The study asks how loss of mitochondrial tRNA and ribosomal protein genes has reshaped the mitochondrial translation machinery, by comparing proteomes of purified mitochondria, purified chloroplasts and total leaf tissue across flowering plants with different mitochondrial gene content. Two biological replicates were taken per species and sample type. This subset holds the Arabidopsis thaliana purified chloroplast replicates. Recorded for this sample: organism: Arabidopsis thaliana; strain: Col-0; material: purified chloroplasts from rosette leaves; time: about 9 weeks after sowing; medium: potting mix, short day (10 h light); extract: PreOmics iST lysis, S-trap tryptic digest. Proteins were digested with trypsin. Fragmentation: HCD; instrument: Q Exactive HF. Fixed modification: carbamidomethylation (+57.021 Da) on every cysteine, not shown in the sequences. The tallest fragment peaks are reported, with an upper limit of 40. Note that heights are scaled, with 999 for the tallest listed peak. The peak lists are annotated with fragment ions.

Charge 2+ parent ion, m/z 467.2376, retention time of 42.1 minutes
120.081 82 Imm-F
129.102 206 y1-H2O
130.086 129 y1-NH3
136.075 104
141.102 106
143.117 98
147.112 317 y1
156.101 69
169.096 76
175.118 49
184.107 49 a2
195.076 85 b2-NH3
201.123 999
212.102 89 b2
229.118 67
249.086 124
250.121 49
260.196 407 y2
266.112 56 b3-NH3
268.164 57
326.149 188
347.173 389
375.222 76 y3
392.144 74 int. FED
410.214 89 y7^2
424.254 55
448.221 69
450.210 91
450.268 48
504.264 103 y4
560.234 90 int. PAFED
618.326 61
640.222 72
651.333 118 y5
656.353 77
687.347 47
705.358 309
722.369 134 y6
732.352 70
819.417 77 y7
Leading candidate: NPAFEDIK
How sure: high
Modifications: none
Mass error: +0.3 ppm
Share of listed intensity explained: 40%
Bonds covered: 7 of 7
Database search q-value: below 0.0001
Order not shown by the fragments: none